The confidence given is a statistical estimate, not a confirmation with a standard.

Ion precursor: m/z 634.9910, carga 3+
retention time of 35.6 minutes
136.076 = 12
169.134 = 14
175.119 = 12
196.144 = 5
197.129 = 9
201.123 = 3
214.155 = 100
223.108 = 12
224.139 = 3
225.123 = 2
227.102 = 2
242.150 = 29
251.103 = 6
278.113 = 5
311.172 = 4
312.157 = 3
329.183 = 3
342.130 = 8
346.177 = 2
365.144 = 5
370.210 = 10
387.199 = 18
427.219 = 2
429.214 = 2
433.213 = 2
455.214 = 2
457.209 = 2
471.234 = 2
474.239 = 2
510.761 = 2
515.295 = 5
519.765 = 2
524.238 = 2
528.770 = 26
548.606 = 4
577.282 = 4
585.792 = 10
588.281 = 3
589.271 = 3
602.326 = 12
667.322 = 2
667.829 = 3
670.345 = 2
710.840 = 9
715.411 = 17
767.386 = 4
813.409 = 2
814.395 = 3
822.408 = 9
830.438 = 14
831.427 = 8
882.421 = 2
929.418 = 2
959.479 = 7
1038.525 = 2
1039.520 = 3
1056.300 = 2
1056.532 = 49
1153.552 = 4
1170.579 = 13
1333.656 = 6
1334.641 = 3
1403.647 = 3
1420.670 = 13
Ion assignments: 175.119 y1 +R | 387.199 y3 +PD | 515.295 y4 +K | 602.326 y5 +S | 715.411 y6 +L | 830.438 y7 +D | 959.479 y8 +E | 1056.532 y9 +P | 528.770 y9^2 | 1170.579 y10 +N | 585.792 y10^2 | 667.322 y11^2 +Y | 1420.670 y12 +S | 710.840 y12^2 | 767.386 y13^2 +I | 242.150 b2 +[Carbamidomethyl]-AI | 370.210 b3 +Q | 813.409 y7-17 | 471.234 y8-18^2 | 1038.525 y9-18 | 519.765 y9-18^2 | 1153.552 y10-17 | 577.282 y10-17^2 | 1403.647 y12-17 | 822.408 y14-18^2 | 224.139 b2-18 | 214.155 a2 | 201.123 IS internal | 223.108 SY-28 internal | 227.102 PE internal | 251.103 SY internal | 278.113 YN internal | 311.172 QIS-18 internal | 329.183 QIS internal | 342.130 PED internal | 365.144 SYN internal | 455.214 PEDL internal | 670.345 PEDLSK internal | 136.076 immonium Y | 667.829 y11^2 13C | 1039.520 y9-18 13C
Best hit: [Carbamidomethyl]-AIQISYNPEDLSKPDR (more likely than not, 65%)
Neutral mass: 1901.951 Da

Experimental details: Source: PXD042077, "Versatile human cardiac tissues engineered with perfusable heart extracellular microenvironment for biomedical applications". Source species: Sus scrofa domesticus. Conditions of this sample: material: decellularized heart extracellular matrix hydrogel. The proteins were cleaved with trypsin. MS/MS on Q Exactive HF, fragmentation by HCD.